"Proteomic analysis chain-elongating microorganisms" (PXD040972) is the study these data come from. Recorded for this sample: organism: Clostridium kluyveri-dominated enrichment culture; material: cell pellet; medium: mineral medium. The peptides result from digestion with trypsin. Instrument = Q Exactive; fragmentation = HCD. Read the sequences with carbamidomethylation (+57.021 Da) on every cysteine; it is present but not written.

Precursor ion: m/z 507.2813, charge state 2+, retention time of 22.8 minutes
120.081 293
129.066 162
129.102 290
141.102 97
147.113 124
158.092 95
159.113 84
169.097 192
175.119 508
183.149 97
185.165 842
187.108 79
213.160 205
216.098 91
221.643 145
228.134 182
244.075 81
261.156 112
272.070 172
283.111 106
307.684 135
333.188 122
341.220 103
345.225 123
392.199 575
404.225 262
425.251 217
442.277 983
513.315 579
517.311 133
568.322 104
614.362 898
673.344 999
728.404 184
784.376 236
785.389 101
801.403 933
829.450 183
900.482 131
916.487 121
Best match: IVQCAPAVR 99%
Modifications: only the fixed ones | Intensity explained: 58% | Bonds covered: 6 of 8 | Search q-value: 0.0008 | Precursor neutral mass: 1012.548 Da | Residues whose order the peaks leave open: I1-V2, A7-V8
Peak assignments:
m/z 141.102: int AP-CO
m/z 158.092: y1-NH3
m/z 169.097: int AP
m/z 175.119: y1
m/z 185.165: a2
m/z 213.160: b2
m/z 221.643: y4²⁺
m/z 228.134: int VQ
m/z 341.220: b3
m/z 345.225: y3
m/z 425.251: y4-NH3
m/z 442.277: y4
m/z 513.315: y5
m/z 673.344: y6
m/z 784.376: y7-NH3
m/z 801.403: y7